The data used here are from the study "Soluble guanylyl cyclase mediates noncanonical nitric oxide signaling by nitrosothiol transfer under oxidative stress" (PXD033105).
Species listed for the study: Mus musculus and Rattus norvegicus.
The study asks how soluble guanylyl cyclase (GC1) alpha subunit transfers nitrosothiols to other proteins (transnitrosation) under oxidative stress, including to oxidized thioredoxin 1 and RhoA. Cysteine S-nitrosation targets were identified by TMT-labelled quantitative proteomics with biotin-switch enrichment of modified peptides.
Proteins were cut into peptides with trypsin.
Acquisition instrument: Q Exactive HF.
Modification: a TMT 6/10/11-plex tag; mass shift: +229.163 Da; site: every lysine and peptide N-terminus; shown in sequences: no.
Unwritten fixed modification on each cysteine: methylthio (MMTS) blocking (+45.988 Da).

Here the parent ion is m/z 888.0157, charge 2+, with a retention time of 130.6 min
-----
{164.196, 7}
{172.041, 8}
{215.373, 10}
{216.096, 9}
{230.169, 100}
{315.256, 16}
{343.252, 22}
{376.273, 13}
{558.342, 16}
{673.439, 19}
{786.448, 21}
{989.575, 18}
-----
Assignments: 376.273 (y1 +K); 673.439 (y4 +PVT); 989.575 (y7 +TQS); 343.252 (b1 +I); 558.342 (b3 +SQ); 786.448 (b5 +LD); 315.256 (a1); 216.096 (SQ internal); 230.169 (whole tag)
What it could be: {"ISQLDTQSPVTK": "probable"}
Cleavages seen: 5 of 11; Precursor neutral mass: 1774.017 Da; Residues whose order the peaks leave open: S2-Q3, L4-D5, T6-S8, P9-T11